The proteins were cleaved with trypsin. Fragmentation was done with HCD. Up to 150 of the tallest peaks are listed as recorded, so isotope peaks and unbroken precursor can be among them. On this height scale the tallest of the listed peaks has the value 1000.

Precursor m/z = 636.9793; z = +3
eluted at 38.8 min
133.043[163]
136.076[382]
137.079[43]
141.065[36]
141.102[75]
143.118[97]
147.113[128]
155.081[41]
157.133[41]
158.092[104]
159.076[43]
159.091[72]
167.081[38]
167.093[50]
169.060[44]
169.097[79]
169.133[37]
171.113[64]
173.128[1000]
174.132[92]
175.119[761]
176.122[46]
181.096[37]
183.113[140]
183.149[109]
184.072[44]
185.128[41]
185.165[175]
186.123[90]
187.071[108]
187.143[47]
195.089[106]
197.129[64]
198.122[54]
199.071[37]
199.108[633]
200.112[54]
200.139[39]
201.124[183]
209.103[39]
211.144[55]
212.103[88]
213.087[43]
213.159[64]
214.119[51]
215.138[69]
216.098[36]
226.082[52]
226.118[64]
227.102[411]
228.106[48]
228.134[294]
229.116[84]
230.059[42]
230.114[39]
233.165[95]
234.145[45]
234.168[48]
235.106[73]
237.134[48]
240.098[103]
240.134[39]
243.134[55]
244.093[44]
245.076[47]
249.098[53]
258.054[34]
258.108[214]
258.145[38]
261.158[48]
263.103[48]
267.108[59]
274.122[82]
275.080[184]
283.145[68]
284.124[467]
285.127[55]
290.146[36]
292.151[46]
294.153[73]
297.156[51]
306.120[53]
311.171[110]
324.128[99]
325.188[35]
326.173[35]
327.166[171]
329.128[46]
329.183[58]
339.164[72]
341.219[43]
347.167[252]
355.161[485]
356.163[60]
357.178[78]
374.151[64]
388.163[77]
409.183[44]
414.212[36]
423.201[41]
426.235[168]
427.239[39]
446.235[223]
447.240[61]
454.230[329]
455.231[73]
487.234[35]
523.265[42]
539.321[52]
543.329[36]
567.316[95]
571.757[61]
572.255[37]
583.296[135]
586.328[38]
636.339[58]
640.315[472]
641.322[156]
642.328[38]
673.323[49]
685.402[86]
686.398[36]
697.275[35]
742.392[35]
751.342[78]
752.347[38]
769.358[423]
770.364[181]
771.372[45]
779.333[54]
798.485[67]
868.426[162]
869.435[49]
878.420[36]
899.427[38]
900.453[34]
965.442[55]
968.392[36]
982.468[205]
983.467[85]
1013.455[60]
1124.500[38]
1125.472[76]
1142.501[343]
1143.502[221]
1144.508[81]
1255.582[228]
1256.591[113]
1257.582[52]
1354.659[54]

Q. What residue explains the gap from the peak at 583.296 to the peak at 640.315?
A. The residue matching the gap of 57.019 is glycine (G), residue mass 57.021.

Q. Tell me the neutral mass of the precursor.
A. 1907.916 Da, where the mass equals 3 times (m/z − 1.00728).

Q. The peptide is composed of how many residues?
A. 18 residues in total.

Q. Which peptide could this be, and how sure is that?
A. SIPEGAVIC[Carbamidomethyl]NVEGHVGDR, probability 99%

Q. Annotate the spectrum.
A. 133.04 [immonium C(cam)], 158.09 [y1-NH3], 173.13 [a2], 174.13 [a2 M+1], 175.12 [y1], 176.12 [y1 M+1], 183.11 [b2-H2O], 201.12 [b2], 228.13 [internal GAV], 240.10 [internal EGA-H2O], 258.11 [internal EGA], 283.15 [y5-H2O++], 284.12 [internal PEG], 285.13 [internal PEG M+1], 290.15 [y2], 292.15 [y5++], 294.15 [internal GHV], 306.12 [internal EGH-H2O], 324.13 [internal EGH], 341.22 [internal GAVI], 347.17 [y3], 355.16 [internal PEGA], 356.16 [internal PEGA M+1], 357.18 [internal EGAV], 374.15 [internal C[Carbamidomethyl]NV], 388.16 [internal IC[Carbamidomethyl]N], 409.18 [internal HVGD], 423.20 [internal VEGH], 446.24 [y4], 447.24 [y4 M+1], 454.23 [internal PEGAV], 455.23 [internal PEGAV M+1], 487.23 [internal VIC[Carbamidomethyl]N], 567.32 [internal PEGAVI], 571.76 [y10++], 572.26 [y10++ M+1], 583.30 [y5], 640.32 [y6], 641.32 [y6 M+1], 642.33 [y6 M+2], 751.34 [y7-H2O], 752.35 [y7-H2O M+1], 769.36 [y7], 770.36 [y7 M+1], 771.37 [y7 M+2], 868.43 [y8], 869.44 [y8 M+1], 965.44 [y9-NH3], 982.47 [y9], 983.47 [y9 M+1], 1124.50 [y10-H2O], 1125.47 [y10-NH3], 1142.50 [y10], 1143.50 [y10 M+1], 1144.51 [y10 M+2], 1255.58 [y11], 1256.59 [y11 M+1], 1354.66 [y12]

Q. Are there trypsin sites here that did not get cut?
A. There are none.

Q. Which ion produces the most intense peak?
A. The m/z 173.128 peak is a2, meaning the first 2 residues (SI), charge 1+, minus CO.